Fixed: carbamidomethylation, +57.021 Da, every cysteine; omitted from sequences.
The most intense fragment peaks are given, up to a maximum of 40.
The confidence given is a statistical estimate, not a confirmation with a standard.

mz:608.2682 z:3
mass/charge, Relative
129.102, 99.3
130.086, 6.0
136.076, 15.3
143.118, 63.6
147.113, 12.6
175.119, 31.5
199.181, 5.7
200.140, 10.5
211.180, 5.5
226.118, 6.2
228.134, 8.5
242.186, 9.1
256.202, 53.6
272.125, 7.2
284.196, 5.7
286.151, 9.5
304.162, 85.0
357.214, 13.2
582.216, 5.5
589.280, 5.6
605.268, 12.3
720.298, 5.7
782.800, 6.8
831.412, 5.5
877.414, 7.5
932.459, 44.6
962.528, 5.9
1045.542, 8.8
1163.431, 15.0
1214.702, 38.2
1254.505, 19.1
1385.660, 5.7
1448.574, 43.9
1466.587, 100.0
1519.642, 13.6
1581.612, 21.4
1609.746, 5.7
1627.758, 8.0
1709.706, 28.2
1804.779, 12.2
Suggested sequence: IKDPDAAKPEDWDER, carrying a calcium ion in place of two protons (+37.947 Da) at an undetermined site
Assignment confidence: 90%
Competing matches: none in contention
From protein: Calreticulin (Calr, P14211)
Neutral mass: 1821.783 Da
Peak identities:
* 175.119 = y1
* 304.162 = y2
* 605.268 = y4
* 720.298 = y5
* 1254.505 = y10
* 1466.587 = y12
* 1581.612 = y13
* 1709.706 = y14
* 242.186 = b2
* 357.214 = b3
* 1519.642 = b13
* 286.151 = y2-H2O
* 1448.574 = y12-H2O
* 782.800 = y13-NH3 2+
* 200.140 = internal AK

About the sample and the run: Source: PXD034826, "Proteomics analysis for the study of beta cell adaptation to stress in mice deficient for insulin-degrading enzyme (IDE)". Sample species: Mus musculus. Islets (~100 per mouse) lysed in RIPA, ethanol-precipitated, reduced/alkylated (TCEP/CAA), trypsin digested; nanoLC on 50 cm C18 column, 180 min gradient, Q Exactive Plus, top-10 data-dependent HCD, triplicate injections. Sample conditions: strain: NOD; material: pancreatic islets. Protein cleavage by trypsin. Where isotope peaks gave a fragment's charge, it was converted to its singly charged m/z.